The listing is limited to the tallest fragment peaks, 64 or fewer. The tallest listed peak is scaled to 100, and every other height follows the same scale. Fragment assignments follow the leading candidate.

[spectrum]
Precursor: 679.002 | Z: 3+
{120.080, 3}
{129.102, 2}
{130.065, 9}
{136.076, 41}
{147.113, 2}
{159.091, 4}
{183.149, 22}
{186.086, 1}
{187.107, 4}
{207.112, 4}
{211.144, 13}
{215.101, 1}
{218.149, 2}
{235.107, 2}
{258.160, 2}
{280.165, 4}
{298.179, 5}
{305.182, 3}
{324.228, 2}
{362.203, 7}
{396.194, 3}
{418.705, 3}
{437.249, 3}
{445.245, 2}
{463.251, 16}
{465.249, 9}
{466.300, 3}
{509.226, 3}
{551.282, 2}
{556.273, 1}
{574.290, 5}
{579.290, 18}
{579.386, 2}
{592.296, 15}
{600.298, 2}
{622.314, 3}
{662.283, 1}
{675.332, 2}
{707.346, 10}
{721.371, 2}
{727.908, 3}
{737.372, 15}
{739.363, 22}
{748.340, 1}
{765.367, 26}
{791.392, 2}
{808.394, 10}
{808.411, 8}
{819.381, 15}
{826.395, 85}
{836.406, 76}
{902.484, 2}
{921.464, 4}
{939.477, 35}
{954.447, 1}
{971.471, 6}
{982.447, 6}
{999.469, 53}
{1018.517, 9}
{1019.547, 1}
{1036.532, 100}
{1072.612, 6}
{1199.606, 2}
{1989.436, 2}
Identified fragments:
* 147.113 = y1 +K
* 218.149 = y2 +A
* 305.182 = y3 +S
* 362.203 = y4 +G
* 463.251 = y5 +T
* 592.296 = y6 +E
* 739.363 = y7 +F
* 826.395 = y8 +S
* 939.477 = y9 +L
* 1036.532 = y10 +P
* 1199.606 = y11 +Y
* 600.298 = y11++
* 215.101 = b2 +DV
* 465.249 = b4 +LH
* 579.290 = b5 +N
* 765.367 = b6 +W
* 836.406 = b7 +A
* 418.705 = b7++
* 999.469 = b8 +Y
* 129.102 = y1-H2O
* 445.245 = y5-H2O
* 921.464 = y9-H2O
* 1018.517 = y10-H2O
* 748.340 = b6-NH3
* 819.381 = b7-NH3
* 982.447 = b8-NH3
* 187.107 = a2
* 437.249 = a4
* 737.372 = a6
* 808.411 = a7
* 971.471 = a8
* 183.149 = PL-CO internal
* 207.112 = AY-CO internal
* 211.144 = PL internal
* 235.107 = AY internal
* 280.165 = PLS-H2O internal
* 298.179 = PLS internal
* 509.226 = HNWA internal
* 574.290 = PLSFE internal
* 675.332 = PLSFET internal
* 120.080 = Imm-F
* 136.076 = Imm-Y
* 159.091 = Imm-W
Peptide matches:
  DVLHNWAYPLSFETGSAK | 0.99
Modified residues: none
Theoretical neutral mass: 2033.9847 Da
Matched intensity: 91%
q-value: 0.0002
Organism: Trichoplusia ni
Observed mass: 2033.984 Da

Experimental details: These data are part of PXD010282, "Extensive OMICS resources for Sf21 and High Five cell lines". Species in the dataset: Spodoptera frugiperda and Trichoplusia ni. The digestion used trypsin. These are deconvoluted peaks, so an ion of higher charge, the precursor included, can appear at its 1+ m/z.